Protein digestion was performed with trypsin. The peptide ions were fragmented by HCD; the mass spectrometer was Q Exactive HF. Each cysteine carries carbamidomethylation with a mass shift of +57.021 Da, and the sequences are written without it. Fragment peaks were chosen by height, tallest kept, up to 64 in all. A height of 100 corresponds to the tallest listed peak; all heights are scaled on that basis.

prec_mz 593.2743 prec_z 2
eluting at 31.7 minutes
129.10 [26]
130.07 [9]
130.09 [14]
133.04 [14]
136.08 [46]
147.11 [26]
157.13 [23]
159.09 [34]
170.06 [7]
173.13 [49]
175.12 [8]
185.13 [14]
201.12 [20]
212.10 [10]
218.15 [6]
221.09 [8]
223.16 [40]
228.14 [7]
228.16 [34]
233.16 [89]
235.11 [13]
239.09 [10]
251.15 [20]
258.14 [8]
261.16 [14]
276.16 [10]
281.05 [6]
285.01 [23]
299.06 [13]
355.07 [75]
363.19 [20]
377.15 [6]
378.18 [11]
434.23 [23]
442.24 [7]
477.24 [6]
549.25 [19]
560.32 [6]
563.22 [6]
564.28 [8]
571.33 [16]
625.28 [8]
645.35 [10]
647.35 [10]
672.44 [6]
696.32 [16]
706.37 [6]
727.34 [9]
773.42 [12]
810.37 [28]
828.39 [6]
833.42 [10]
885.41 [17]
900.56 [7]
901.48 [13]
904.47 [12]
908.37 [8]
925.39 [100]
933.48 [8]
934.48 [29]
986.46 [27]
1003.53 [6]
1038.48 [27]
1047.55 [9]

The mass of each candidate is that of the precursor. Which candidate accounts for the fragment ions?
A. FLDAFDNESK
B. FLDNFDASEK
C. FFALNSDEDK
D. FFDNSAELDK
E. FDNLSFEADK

Select B (FLDNFDASEK).

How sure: 0.99
What each peak is: y8 at 925.39, a2 at 233.16, y7 at 810.37, y9 at 1038.48, y1-H2O at 129.10, y1 at 147.11, y4 at 434.23, y3 at 363.19, y5 at 549.25, y6 at 696.32, y1-NH3 at 130.09, b2 at 261.16, y2 at 276.16, y8-NH3 at 908.37, y2-H2O at 258.14, int. DNF at 377.15